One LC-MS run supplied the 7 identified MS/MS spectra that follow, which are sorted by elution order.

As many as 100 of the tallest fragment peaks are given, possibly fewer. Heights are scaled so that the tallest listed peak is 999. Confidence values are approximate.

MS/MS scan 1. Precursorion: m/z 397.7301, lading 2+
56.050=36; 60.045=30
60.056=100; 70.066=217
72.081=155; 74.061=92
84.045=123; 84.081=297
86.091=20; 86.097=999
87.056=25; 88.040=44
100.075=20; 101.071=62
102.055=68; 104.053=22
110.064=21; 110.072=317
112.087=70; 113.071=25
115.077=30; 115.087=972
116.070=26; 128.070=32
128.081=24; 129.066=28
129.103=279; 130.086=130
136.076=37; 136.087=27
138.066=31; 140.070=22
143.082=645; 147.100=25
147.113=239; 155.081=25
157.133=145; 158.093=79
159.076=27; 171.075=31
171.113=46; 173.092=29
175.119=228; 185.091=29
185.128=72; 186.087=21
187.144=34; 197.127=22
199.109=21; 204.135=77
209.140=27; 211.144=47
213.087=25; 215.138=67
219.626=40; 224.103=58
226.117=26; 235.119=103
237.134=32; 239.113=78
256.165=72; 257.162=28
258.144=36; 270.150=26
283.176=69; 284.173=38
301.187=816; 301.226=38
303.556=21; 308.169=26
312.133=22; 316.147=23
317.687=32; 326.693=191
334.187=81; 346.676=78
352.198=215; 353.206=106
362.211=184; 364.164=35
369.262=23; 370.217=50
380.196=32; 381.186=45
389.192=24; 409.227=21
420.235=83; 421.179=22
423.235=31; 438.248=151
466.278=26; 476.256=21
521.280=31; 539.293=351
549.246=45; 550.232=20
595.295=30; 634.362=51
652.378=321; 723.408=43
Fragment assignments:
- 147.113: y1 +K
- 204.135: y2 +G
- 301.187: y3 +P
- 438.248: y4 +H
- 219.626: y4(2+)
- 539.293: y5 +T
- 270.150: y5(2+)
- 652.378: y6 +L
- 326.693: y6(2+)
- 723.408: y7 +A
- 362.211: y7(2+)
- 143.082: b2 +AA
- 256.165: b3 +L
- 129.103: y1-H2O
- 130.086: y1-NH3
- 283.176: y3-H2O
- 420.235: y4-H2O
- 521.280: y5-H2O
- 634.362: y6-H2O
- 317.687: y6-H2O(2+)
- 353.206: y7-H2O(2+)
- 115.087: a2
- 155.081: internal-PG
- 157.133: internal-AL-CO
- 185.128: internal-AL
- 187.144: internal-LT-CO
- 197.127: internal-LT-H2O
- 215.138: internal-LT
- 235.119: internal-HP
- 239.113: internal-TH
- 334.187: internal-LTH-H2O
- 352.198: internal-LTH
- 423.235: internal-ALTH
- 70.066: P immonium
- 74.061: T immonium
- 84.081: K-NH3 immonium
- 86.097: L/I immonium
- 110.072: H immonium
Assignment: AALTHPGK (99%)
Modified residues: none
Monoisotopic mass: 793.4446 Da
Protein: Tricarboxylate transport protein, mitochondrial (SLC25A1, F1MXY8)
Location: 20-27

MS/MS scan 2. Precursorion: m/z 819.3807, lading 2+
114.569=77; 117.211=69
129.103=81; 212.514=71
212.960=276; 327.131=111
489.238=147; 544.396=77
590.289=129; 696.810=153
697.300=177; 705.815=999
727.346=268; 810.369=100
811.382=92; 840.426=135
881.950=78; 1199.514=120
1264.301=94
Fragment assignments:
- 489.238: y4
- 590.289: y5 +T
- 727.346: y6 +H
- 840.426: y7 +I
- 1199.514: y10 +DED
- 705.815: y12(2+) +PN
- 696.810: y12-H2O(2+)
- 697.300: y12-NH3(2+)
- 810.369: p-H2O(2+)
Assignment: LNPNDEDIHTANER (90%)
Modified residues: none
Monoisotopic mass: 1636.7441 Da
Protein: Argininosuccinate lyase (ASL, Q3SZJ0)
Location: 81-94

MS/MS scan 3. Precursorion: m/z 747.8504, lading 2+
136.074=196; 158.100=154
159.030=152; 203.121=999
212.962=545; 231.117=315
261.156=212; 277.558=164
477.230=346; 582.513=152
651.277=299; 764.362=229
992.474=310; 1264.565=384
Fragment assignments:
- 261.156: y2 +NK
- 477.230: y4 +SE
- 651.277: y5 +C[Propionamide]
- 764.362: y6 +L
- 992.474: y8 +DI
- 231.117: b2 +MV
- 203.121: a2
Assignment: MVGSQDILC[Propionamide]SENK (99%)
Modified residues: propionamide on C9
Monoisotopic mass: 1493.6854 Da
Protein: Sushi domain-containing protein (G3N0S9)
Location: 118-130

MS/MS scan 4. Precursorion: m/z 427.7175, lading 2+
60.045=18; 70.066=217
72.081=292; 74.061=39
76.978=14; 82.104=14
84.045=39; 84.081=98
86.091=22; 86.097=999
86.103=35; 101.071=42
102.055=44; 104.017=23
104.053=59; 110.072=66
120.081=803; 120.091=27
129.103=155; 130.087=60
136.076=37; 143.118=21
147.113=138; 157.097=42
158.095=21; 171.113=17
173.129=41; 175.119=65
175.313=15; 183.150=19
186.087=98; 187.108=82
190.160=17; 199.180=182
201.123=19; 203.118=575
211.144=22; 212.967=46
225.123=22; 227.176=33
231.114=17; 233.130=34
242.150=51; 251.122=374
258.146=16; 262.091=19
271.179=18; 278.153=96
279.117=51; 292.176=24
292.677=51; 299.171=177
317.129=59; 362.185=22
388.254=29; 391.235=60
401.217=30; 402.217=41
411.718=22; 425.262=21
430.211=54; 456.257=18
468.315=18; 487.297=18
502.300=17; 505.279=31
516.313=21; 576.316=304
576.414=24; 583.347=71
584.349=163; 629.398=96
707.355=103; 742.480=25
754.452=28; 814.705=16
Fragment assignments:
- 147.113: y1 +K
- 278.153: y2 +M
- 391.235: y3 +L
- 505.279: y4 +N
- 576.316: y5 +A
- 707.355: y6 +M
- 279.117: b2 +FM
- 129.103: y1-H2O
- 130.087: y1-NH3
- 251.122: a2
- 186.087: internal-AN
- 299.171: internal-ANL
- 317.129: internal-MAN
- 430.211: internal-MANL
- 84.081: K-NH3 immonium
- 86.097: L/I immonium
- 104.053: M immonium
- 120.081: F immonium
Assignment: FMANLMK (99%)
Modified residues: none
Monoisotopic mass: 853.4190 Da
Protein: Retinol dehydrogenase 16 (all-trans) (RDH16, A0A3Q1N166)
Location: 265-271

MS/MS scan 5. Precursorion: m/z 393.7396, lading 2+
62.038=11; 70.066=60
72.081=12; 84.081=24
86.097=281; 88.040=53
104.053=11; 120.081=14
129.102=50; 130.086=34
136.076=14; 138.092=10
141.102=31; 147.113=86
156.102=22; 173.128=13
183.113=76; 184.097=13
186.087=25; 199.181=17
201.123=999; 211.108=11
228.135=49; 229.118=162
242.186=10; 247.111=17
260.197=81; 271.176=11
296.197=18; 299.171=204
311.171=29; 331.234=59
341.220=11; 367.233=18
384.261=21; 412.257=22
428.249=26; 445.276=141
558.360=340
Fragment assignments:
- 147.113: y1 +K
- 260.197: y2 +L
- 331.234: y3 +A
- 445.276: y4 +N
- 558.360: y5 +L
- 229.118: b2 +DL
- 129.102: y1-H2O
- 130.086: y1-NH3
- 242.186: y2-H2O
- 428.249: y4-NH3
- 211.108: b2-H2O
- 88.040: a1
- 201.123: a2
- 186.087: internal-NA
- 228.135: internal-LN
- 299.171: internal-LNA
- 341.220: internal-LLN
- 412.257: internal-LLNA
- 84.081: K-NH3 immonium
- 86.097: L/I immonium
Assignment: DLLNALK (98%)
Modified residues: none
Monoisotopic mass: 785.4647 Da

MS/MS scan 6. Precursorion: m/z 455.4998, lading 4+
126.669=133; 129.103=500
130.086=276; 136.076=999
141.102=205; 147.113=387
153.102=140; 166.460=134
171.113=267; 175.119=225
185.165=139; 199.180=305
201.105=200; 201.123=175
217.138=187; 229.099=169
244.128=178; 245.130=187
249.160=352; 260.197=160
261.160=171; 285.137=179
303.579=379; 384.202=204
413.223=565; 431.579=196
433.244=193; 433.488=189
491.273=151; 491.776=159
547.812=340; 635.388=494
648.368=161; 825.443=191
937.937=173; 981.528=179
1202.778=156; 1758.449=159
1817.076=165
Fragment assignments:
- 147.113: y1 +K
- 260.197: y2 +L
- 825.443: y7
- 981.528: y9 +GV
- 491.273: y9(2+)
- 547.812: y10(2+) +L
- 431.579: y12(3+) +PT
- 413.223: b4
- 129.103: y1-H2O
- 130.086: y1-NH3
- 141.102: a2
- 491.776: y9(2+) M+1
Assignment: APMLNPTLGVHEADLLK (90%)
Modified residues: none
Monoisotopic mass: 1817.9710 Da
Protein: NAD(P) transhydrogenase, mitochondrial (NNT, P11024)
Location: 130-146

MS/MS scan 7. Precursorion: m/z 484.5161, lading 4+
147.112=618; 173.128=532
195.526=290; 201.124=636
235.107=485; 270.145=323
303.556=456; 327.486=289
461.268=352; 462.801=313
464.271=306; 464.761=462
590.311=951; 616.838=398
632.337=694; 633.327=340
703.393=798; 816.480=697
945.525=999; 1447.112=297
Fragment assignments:
- 147.112: y1 +K
- 461.268: y4 +EGK
- 590.311: y5 +E
- 703.393: y6 +L
- 816.480: y7 +L
- 945.525: y8 +E
- 632.337: b5
- 173.128: internal-TV-CO
- 201.124: internal-TV
Assignment: KLQDFASTVELLEEGKK (90%)
Modified residues: none
Monoisotopic mass: 1934.0361 Da
Protein: Myosin-11 (MYH11, A0A3Q1LWN6)
Location: 1386-1402

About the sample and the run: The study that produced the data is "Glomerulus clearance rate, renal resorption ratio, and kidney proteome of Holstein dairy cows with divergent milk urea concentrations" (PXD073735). This one is from Bos taurus. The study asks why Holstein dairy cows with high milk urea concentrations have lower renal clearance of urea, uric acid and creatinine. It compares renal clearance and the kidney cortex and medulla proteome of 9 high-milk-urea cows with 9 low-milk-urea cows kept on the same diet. Sample conditions: strain: German Holstein; material: kidney cortex and medulla; medium: total mixed ration, 15% crude protein. The digestion used trypsin. The instrument was Q Exactive HF.